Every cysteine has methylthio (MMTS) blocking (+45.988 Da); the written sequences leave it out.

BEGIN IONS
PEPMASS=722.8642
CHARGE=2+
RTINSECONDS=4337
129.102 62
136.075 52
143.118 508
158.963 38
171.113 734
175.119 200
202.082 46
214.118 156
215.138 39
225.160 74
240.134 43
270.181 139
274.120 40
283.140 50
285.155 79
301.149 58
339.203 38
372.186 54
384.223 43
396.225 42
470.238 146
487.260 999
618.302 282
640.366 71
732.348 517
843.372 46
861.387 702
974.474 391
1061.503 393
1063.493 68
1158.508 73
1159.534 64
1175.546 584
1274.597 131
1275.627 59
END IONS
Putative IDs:
- VAVNSLENMPSQR (99%)
Formula: C59H101N19O21S
Theoretical neutral mass: 1443.7140 Da
Mass error: -0.1 ppm
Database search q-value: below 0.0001
Taxon: Saccharomyces cerevisiae
Order not fixed by the main ion series: V1-A2, P10-Q12
Fragment ions: 175.119 y1 | 487.260 y4 | 618.302 y5 | 732.348 y6 | 861.387 y7 | 974.474 y8 | 1061.503 y9 | 1175.546 y10 | 171.113 b2 | 270.181 b3 | 384.223 b4 | 470.238 y4-NH3 | 843.372 y7-H2O | 143.118 a2 | 202.082 int. NS | 214.118 int. VN | 283.140 int. VNS-H2O | 285.155 int. AVN | 301.149 int. VNS | 372.186 int. AVNS

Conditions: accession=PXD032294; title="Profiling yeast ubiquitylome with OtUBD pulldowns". The sample analysed here came from Saccharomyces cerevisiae. Experimental condition: material: whole cell lysate, affinity pulldown eluate; medium: YPD; time: mid-exponential phase. Protease for the digest: trypsin. Mass spectrometer used: Q Exactive.